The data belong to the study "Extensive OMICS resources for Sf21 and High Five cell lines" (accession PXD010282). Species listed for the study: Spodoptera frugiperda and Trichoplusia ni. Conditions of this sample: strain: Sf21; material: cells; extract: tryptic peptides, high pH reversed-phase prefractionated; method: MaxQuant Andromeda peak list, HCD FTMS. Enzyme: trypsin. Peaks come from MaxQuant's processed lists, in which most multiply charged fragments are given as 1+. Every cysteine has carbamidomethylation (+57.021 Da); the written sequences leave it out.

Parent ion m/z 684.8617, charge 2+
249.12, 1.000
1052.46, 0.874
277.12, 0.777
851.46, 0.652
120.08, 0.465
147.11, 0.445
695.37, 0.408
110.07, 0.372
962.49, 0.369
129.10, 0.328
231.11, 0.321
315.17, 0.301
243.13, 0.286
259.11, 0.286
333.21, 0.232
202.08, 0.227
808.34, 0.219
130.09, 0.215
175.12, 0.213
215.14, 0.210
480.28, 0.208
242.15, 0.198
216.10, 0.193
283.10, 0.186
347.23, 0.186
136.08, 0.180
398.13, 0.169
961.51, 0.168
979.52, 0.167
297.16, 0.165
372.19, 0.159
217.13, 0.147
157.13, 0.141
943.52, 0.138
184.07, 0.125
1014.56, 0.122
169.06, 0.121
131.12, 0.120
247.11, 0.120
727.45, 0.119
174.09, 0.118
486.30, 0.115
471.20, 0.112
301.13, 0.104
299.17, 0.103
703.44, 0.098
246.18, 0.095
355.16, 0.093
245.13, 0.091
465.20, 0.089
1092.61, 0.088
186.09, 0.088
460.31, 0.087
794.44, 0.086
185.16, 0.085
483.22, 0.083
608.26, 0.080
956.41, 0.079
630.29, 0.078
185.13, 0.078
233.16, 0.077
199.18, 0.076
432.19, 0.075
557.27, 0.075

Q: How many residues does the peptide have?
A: Its length is 12 residues.

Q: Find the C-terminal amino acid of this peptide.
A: Lysine, K.

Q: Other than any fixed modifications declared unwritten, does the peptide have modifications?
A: No, none.

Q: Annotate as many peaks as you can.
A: y1+ = 147.11 | y2+ = 246.18 | y3+ = 333.21 | y4+ = 480.28 | y6+ = 695.37 | y7+ = 794.44 | y8+ = 851.46 | y9+ = 979.52 | y10+ = 1092.61 | b2+ = 277.12 | y1-H2O+ = 129.10 | y1-NH3+ = 130.09 | y9-H2O+ = 961.51 | y9-NH3+ = 962.49 | b2-H2O+ = 259.11 | b3-H2O+ = 372.19 | b5-H2O+ = 557.27 | a2+ = 249.12 | int(QG) = 186.09 | int(SQ) = 216.10 | int(IQ) = 242.15 | int(VSQ-H2O) = 297.16 | int(IQG) = 299.17 | int(VSQ) = 315.17 | imm F = 120.08

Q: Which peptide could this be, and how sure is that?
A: EFIQGVSQFSVK
Posterior probability: 99%

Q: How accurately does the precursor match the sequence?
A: Calc. m/z 684.8615, error +0.2 ppm.

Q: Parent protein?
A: Calcineurin subunit B type 2 isoform X1 (LOC118267506, A0A9R0D2G2, Spodoptera frugiperda), residues 86 to 97 (not unique: other genes encoding it, 2).

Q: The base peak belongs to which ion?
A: You are looking at a2+ at m/z 249.12, which corresponds to the first 2 residues (EF), charge 1+, minus CO.

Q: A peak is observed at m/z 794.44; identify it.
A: It is y7+ at m/z 794.44: the last 7 residues (VSQFSVK), charge 1+.